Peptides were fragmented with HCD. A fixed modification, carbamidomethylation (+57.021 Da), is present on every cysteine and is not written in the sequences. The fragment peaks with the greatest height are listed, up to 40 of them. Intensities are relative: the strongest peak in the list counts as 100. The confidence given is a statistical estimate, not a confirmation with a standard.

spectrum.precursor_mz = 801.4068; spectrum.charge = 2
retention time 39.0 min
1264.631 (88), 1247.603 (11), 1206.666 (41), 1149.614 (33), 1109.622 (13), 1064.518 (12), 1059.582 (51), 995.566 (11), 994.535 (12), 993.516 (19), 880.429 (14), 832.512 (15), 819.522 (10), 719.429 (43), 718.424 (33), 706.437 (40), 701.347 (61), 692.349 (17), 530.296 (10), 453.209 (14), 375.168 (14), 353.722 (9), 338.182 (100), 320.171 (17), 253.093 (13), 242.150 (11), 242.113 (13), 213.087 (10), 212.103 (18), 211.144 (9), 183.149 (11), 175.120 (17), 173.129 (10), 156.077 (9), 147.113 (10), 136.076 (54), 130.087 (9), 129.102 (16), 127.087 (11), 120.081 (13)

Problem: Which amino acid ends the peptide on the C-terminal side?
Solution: R, arginine.

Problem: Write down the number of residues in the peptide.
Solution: A total of 13 residues.

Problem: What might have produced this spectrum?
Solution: SLHN[Deamidated]GVIQLWDYR
Posterior probability: 0.99
Other candidates: nothing close

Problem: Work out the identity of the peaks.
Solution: 338.182: b3, 1264.631: b11, 701.347: y11 2+, 136.076: immonium Y, 1149.614: b10, 993.516: y7, 320.171: b3-H2O, 175.120: y1, 692.349: y11-H2O 2+, 453.209: b4, 880.429: y6, 253.093: internal HN[Deamidated], 1247.603: b11-NH3, 242.150: internal IQ, 173.129: a2

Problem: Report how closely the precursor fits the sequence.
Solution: Computed m/z 801.4072, giving -0.5 ppm error.